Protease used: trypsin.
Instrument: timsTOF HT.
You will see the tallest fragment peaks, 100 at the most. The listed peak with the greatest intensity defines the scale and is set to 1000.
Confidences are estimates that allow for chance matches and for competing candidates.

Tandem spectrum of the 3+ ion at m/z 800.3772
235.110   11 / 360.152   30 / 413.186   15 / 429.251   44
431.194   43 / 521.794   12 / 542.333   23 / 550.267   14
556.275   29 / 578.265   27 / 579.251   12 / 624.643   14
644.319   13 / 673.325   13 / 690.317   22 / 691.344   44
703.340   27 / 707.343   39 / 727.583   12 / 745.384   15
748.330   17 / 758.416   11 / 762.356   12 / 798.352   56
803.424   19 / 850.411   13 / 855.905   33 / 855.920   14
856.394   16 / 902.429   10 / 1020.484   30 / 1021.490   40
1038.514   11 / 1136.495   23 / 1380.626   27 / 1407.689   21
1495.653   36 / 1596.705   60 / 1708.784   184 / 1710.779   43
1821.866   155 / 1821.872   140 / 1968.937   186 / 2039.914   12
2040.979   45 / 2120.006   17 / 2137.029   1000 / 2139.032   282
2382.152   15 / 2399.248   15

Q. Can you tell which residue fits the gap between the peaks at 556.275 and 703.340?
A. The gap equals 147.065 and corresponds to phenylalanine (F), which has a residue mass of 147.068.

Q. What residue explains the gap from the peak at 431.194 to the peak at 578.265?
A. Gap of 147.071 observed, consistent with residue mass 147.068 for phenylalanine (F).

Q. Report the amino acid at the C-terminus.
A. Histidine, i.e. H.

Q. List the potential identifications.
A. DFPAFIITDDKGNDFFADLTH, probability 0.99

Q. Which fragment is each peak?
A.
  556.28 y(5)
  703.34 y(6)
  850.41 y(7)
  1136.50 y(10)
  690.32 y(12) 2+
  798.35 y(14) 2+
  1708.78 y(15)
  1821.87 y(16)
  1968.94 y(17)
  2137.03 y(19)
  360.15 b(3)
  431.19 b(4)
  578.27 b(5)
  691.34 b(6)
  902.43 y(16)-H2O 2+
  2120.01 y(19)-NH3
  413.19 b(4)-H2O
  673.33 b(6)-H2O
  235.11 a(2)
  550.27 a(5)
  429.25 internal PAFI
  542.33 internal PAFII

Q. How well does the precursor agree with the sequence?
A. The computed m/z is 800.3779; the error is therefore -0.8 ppm.